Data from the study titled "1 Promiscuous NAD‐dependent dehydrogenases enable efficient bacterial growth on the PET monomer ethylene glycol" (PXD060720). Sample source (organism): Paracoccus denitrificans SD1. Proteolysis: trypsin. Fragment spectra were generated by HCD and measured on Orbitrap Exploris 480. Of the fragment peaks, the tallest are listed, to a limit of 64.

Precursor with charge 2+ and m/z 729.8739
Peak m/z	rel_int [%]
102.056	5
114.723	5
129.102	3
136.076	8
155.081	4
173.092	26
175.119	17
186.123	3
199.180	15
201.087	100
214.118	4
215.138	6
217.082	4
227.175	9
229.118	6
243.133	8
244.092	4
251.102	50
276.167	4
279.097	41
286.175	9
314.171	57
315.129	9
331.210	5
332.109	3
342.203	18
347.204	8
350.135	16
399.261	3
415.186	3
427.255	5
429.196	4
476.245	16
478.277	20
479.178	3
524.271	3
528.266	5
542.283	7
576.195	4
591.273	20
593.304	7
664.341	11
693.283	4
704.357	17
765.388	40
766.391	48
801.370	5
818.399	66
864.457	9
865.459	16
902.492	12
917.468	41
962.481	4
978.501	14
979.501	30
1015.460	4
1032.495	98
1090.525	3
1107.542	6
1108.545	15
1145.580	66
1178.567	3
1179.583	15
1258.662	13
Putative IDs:
- AEILDVNLDEATR [99%]
Chemical formula: C61H103N17O24
Calculated monoisotopic mass: 1457.7362 Da
Error: -2.0 ppm
Backbone bonds with an ion: 11 of 12
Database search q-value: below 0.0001
Organism: Paracoccus denitrificans
Measured neutral mass: 1457.733 Da
Order not fixed by the main ion series: A1-E2
What each peak is:
- 102.056: immonium E
- 173.092: a_2
- 175.119: y_1
- 186.123: int VN-CO
- 199.180: int IL-CO
- 201.087: b_2
- 214.118: int VN
- 215.138: int EI-CO
- 227.175: int IL
- 229.118: int LD
- 243.133: int EI
- 276.167: y_2
- 286.175: a_3
- 314.171: b_3
- 342.203: int ILD
- 347.204: y_3
- 399.261: a_4
- 427.255: b_4
- 429.196: int LDEA
- 476.245: y_4
- 524.271: b_5-H2O
- 542.283: b_5
- 591.273: y_5
- 704.357: y_6
- 801.370: y_7-NH3
- 818.399: y_7
- 917.468: y_8
- 1015.460: y_9-NH3
- 1032.495: y_9
- 1145.580: y_10
- 1258.662: y_11
Likely interfering peptide: DYAENVTADFGVR [z=2] - b_2 279.097, y_3 331.210, b_3 350.135, y_4 478.277, b_4 479.178, y_5 593.304, y_6 664.341, y_7 765.388, y_8 864.457, y_9 978.501, y_10 1107.542